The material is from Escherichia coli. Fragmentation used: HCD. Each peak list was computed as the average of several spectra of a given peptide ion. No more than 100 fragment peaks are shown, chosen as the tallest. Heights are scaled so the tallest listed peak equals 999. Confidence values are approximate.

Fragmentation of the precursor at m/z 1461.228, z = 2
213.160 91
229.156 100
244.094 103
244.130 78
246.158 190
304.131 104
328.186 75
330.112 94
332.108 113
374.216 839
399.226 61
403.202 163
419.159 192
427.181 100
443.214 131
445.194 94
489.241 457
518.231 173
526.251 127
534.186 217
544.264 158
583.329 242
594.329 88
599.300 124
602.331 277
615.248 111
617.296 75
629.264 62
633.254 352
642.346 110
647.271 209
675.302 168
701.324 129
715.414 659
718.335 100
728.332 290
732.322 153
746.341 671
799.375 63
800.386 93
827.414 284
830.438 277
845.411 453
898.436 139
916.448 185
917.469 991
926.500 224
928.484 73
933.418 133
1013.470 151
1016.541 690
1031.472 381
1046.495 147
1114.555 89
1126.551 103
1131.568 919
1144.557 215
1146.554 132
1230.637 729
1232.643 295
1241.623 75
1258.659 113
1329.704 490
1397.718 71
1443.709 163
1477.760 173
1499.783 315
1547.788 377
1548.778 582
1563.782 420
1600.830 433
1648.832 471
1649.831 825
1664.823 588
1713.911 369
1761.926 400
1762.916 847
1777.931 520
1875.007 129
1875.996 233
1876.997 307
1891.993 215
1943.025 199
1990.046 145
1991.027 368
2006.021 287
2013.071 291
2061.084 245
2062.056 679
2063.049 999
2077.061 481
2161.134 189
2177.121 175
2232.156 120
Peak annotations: 246.158 [y2 +AR], 374.216 [y3 +Q], 489.241 [y4 +D], 602.331 [y5 +L], 715.414 [y6 +L], 830.438 [y7 +D], 917.469 [y8 +S], 1016.541 [y9 +V], 1131.568 [y10 +D], 1230.637 [y11 +V], 1329.704 [y12 +V], 1563.782 [y14 +SM(+15.99)], 1664.823 [y15 +T], 1777.931 [y16 +L], 2006.021 [y18 +DI], 2077.061 [y19 +A], 213.160 [b2 +VL], 328.186 [b3 +D], 443.214 [b4 +D], 544.264 [b5 +T], 675.302 [b6 +M], 746.341 [b7 +A], 845.411 [b8 +V], 916.448 [b9 +A], 1031.472 [b10 +D], 1144.557 [b11 +I], 1114.555 [y10-NH3], 1499.783 [y14-CH4SO], 1600.830 [y15-CH4SO], 1713.911 [y16-CH4SO], 2013.071 [y19-CH4SO], 526.251 [b5-H2O], 728.332 [b7-H2O], 898.436 [b9-H2O], 1013.470 [b10-H2O], 1126.551 [b11-H2O], 244.094 [DQ internal], 304.131 [TMA internal], 332.108 [DDT internal], 399.226 [VADI internal], 403.202 [TMAV internal], 419.159 [DTMA internal], 445.194 [LDDT internal]
Suggested sequence: VLDDTMAVADILTSM(+15.99)VVDVSDLLDQAR
How sure: 0.99
Modifications: oxidation on M15
Elemental formula: C123H209N31O46S2
Cleavages seen: 23 of 26
From protein: Adenylosuccinate synthetase (purA, P0A7D4)
Location: 187-213
Organism: Escherichia coli